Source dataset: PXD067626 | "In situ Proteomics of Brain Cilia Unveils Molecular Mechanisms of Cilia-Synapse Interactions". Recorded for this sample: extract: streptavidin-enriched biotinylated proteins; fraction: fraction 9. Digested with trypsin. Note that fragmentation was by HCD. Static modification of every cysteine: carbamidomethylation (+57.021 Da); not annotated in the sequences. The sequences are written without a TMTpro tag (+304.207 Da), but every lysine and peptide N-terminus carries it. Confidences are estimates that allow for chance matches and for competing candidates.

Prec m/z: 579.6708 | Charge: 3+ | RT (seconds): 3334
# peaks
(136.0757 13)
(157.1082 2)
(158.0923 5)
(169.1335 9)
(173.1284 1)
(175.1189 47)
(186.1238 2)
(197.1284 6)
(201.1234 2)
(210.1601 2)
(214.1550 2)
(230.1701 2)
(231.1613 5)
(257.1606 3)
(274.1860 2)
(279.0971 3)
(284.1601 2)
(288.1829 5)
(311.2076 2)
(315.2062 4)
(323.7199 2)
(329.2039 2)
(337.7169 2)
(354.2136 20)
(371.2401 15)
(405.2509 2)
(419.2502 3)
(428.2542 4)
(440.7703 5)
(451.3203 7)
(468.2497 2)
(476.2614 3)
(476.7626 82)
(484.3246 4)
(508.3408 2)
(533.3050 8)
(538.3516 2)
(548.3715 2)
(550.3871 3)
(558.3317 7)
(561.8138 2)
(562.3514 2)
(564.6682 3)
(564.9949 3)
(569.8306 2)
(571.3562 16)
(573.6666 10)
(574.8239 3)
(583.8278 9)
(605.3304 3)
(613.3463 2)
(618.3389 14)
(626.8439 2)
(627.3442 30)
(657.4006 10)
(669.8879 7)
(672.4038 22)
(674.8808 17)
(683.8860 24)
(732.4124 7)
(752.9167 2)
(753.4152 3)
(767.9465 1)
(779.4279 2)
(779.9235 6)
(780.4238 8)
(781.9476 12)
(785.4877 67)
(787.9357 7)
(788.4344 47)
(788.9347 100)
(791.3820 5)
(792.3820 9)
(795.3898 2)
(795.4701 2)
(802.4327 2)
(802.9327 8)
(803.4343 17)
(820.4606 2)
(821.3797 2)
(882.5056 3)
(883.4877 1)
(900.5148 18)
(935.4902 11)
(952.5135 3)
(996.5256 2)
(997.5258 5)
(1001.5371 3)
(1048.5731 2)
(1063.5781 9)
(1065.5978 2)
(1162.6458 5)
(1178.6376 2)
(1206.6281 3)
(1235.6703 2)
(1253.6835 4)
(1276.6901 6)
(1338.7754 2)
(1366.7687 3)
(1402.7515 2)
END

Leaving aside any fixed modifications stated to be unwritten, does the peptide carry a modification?
No, nothing to report.

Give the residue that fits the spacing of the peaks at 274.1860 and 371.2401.
The interval measures 97.0541 and matches proline (P), residue mass 97.0528.

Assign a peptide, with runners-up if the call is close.
RNVYDLTSIPVR
Reliability: very strong

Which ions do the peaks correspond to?
b5(2+) (476.7626); y7 (785.4877); y1 (175.1189); b8(2+) (627.3442); b9(2+) (683.8860); y6 (672.4038); y3-NH3 (354.2136); y8 (900.5148); b9-H2O(2+) (674.8808); y5 (571.3562); y3 (371.2401); b8-H2O(2+) (618.3389); Y immonium (136.0757); b11(2+) (781.9476); b5-NH3 (935.4902); p-H2O(3+) (573.6666); b3-NH3 (657.4006); y9 (1063.5781); b7(2+) (583.8278); internal PV-CO (169.1335); b6(2+) (533.3050); b2-NH3 (558.3317); b10(2+) (732.4124); internal PV (197.1284); y11 (1276.6901); y1-NH3 (158.0923); b1(2+) (231.1613); b2(2+) (288.1829); y10 (1162.6458); y4 (484.3246); b8 (1253.6835); b4(2+) (419.2502); b5 (952.5135); b9 (1366.7687); internal YD (279.0971); b7-H2O(2+) (574.8239); y2-NH3 (257.1606); y8-H2O (882.5056); b8-H2O (1235.6703); y2 (274.1860); y3(2+) (186.1238); b3(2+) (337.7169); y1-H2O (157.1082); b5-NH3(2+) (468.2497); b4-NH3 (820.4606); b3-NH3(2+) (329.2039); a9 (1338.7754); internal SI (201.1234); b6-NH3 (1048.5731); b6 (1065.5978); y8-NH3 (883.4877); internal SI-CO (173.1284)

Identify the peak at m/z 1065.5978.
The peak at m/z 1065.5978 comes from b6, that is, the first 6 residues (RNVYDL), charge 1+.